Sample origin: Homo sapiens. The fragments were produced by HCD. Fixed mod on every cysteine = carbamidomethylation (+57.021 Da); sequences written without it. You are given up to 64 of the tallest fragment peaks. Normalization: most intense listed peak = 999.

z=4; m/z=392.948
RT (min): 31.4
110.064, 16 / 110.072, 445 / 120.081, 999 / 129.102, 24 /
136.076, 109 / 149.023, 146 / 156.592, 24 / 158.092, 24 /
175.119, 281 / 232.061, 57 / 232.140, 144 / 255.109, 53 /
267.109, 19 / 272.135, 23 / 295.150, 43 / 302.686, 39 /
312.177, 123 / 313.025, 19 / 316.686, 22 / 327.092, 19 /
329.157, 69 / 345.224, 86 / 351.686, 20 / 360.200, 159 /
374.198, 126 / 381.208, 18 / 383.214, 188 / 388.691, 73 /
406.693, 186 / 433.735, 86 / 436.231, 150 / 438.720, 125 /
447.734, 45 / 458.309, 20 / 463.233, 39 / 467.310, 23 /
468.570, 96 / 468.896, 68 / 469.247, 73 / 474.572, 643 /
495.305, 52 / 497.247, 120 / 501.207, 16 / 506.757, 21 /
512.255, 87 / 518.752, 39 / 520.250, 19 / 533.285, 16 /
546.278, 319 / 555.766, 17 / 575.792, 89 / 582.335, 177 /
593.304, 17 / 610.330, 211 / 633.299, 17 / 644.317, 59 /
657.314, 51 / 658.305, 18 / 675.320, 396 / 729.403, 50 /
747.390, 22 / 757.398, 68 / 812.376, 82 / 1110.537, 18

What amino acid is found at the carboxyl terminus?
R = arginine.

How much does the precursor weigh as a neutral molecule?
The calculation (m/z − 1.00728) × 4 returns 1567.763 Da.

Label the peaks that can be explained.
110.07  imm. H
120.08  imm. F
136.08  imm. Y
156.59  y2²⁺
158.09  y1-NH3
175.12  y1
267.11  internal HE
272.14  internal DR
295.15  y2-NH3
312.18  y2
329.16  y5-H2O²⁺
383.21  y3
388.69  prec-NH3⁴⁺
406.69  y6²⁺
436.23  y10³⁺
447.73  b7²⁺
463.23  y7²⁺
474.57  y11³⁺
495.31  internal RPQL
497.25  internal DRPQ
501.21  internal HEYA
512.26  b8²⁺
518.75  y8-NH3²⁺
546.28  y4
575.79  y9²⁺
644.32  b5
657.31  y5-H2O
675.32  y5
729.40  a6
757.40  b6
812.38  y6

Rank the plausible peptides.
FDRPQLHEYAHR
Chance of being right: 0.99
Also possible: n/a

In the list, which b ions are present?
b5, b6, b7 and b8.

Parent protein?
Tumor necrosis factor receptor superfamily member 19 (TNFRSF19, Q9NS68), residues 221 to 232.